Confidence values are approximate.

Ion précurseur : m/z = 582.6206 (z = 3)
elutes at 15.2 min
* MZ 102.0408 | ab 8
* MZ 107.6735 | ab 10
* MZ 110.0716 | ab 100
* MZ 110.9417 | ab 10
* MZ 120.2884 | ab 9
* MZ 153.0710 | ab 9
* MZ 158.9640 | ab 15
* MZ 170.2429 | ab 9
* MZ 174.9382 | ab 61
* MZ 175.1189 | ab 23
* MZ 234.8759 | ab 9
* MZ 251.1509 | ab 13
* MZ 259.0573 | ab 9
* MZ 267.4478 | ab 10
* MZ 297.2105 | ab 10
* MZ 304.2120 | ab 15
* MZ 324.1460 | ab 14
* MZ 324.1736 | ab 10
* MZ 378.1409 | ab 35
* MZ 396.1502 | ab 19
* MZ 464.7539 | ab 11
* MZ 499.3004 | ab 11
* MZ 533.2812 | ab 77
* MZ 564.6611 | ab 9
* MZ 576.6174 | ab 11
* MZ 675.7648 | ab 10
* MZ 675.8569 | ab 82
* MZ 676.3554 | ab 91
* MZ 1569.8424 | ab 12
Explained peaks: immonium H at 110.0716, y1+ at 175.1189, internal HW at 324.1460, b3-H2O+ at 378.1409, b3+ at 396.1502, y8++ at 464.7539, y4+ at 499.3004, y9++ at 533.2812, prec-H2O+++ at 576.6174, y11++ at 675.8569, y11++ isotope at 676.3554
Possible peptides:
- EEHWVHESGRPVQR	0.90
PTMs: none
Formula: C75H112N26O23
Monoisotopic mass: 1744.8394 Da
Error: +0.3 ppm
Explained intensity: 67%
Backbone bonds with an ion: 5 of 13
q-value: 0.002
From protein: Basement membrane-specific heparan sulfate proteoglycan core protein (HSPG2, P98160)
Position in protein: 666-679
Observed mass: 1744.840 Da
Specificity: one end was not made by the enzyme
Order taken from the database: E1-H3, W4-V5, E7-R10, P11-Q13

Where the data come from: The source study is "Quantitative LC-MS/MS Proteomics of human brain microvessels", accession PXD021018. Material from Homo sapiens was analysed. The peptides result from digestion with trypsin. Fragmentation was carried out by HCD, with Q Exactive HF as the instrument.